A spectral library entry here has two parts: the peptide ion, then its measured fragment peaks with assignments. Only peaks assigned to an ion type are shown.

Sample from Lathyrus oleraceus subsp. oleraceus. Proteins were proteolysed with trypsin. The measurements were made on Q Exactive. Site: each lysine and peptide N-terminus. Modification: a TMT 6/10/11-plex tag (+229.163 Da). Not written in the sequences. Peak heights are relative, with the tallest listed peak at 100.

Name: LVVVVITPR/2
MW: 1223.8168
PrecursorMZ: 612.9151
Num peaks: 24
158.092 7 y1-NH3
175.119 27 y1
199.144 16 int(VV)
230.170 100 intact tag
255.145 41 y2-NH3
272.171 27 y2
298.212 19 int(VVV)
315.259 29 a1
343.254 58 b1
356.192 8 y3-NH3
373.219 8 y3
397.281 8 int(VVVV)
414.327 11 a2
442.322 47 b2
486.303 7 y4
541.391 65 b3
585.372 7 y5
640.459 94 b4
684.440 12 y6
739.529 67 b5
783.507 21 y7
852.610 8 b6
882.579 33 y8
1224.824 83 precursor
Match confidence: firm

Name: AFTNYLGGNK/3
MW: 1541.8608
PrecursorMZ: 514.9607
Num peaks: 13
136.076 37 Imm-Y
230.170 100 intact tag
273.212 7 a1
301.207 15 b1
376.275 40 y1
448.275 14 b2
531.313 7 b3-H2O
547.339 5 y3
549.323 14 b3
604.361 21 y4
635.372 10 a4
645.354 6 b4-H2O
663.366 36 b4
Match confidence: firm

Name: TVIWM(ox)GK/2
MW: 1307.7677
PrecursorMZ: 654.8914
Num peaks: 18
159.092 6 Imm-W
230.170 100 intact tag
303.223 29 a1
331.217 83 b1
376.276 15 y1
402.291 39 a2
412.276 10 b2-H2O
430.286 94 b2
433.297 47 y2
515.375 29 a3
516.334 59 y3-CH4SO
543.370 88 b3
701.455 33 a4
702.412 71 y4-CH4SO
729.449 25 b4
812.487 11 b5-CH4SO
815.497 27 y5-CH4SO
914.563 24 y6-CH4SO
Match confidence: firm

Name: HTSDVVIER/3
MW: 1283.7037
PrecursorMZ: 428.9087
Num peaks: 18
110.072 14 Imm-H
158.092 16 y1-NH3
175.119 89 y1
230.170 57 intact tag
286.151 21 y2-H2O
287.135 14 y2-NH3
304.162 21 y2
339.233 55 a1
367.229 94 b1
417.245 48 y3
440.281 15 a2
450.265 20 b2-H2O
468.277 17 b2
516.314 48 y4
537.300 21 b3-H2O
615.381 16 y5
652.325 44 b4-H2O
670.335 100 b4
Match confidence: firm

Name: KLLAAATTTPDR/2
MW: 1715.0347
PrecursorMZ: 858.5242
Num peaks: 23
175.119 26 y1
230.170 20 intact tag
370.171 10 y3-NH3
387.198 6 y3
559.433 5 a1
587.428 19 b1
672.517 4 a2
700.512 10 b2
813.596 11 b3
849.520 5 precursor-H2O++
850.011 4 precursor-NH3++
884.633 13 b4
903.452 5 y9
955.671 7 b5
1016.535 6 y10
1026.713 21 b6
1109.739 9 b7-H2O
1127.754 12 b7
1129.621 8 y11
1210.791 11 b8-H2O
1228.807 6 b8
1541.917 6 b11
1716.041 100 precursor
Match confidence: firm

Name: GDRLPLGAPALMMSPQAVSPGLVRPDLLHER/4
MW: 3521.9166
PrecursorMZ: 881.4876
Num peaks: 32
110.072 19 Imm-H
169.097 11 int(AP)
175.119 35 y1
226.118 24 int(PQ)
230.170 14 intact tag
297.155 18 int(PQA)
402.218 13 b2
654.376 13 b4-NH3
667.388 39 y5
879.466 13 y7
938.564 12 b7
981.605 28 a8
992.567 12 b8-NH3
1009.597 31 b8
1106.652 36 b9
1149.689 40 a10
1177.685 100 b10
1262.785 36 a11
1290.778 87 b11
1384.769 12 y12-NH3
1393.823 11 a12
1401.796 17 y12
1421.801 52 b12
1488.825 10 y13
1552.851 15 b13
1621.879 9 b14-H2O
1639.887 13 b14
1658.932 21 y15
1884.045 42 y17
1971.073 22 y18
2102.115 16 y19
2233.153 18 y20
Match confidence: firm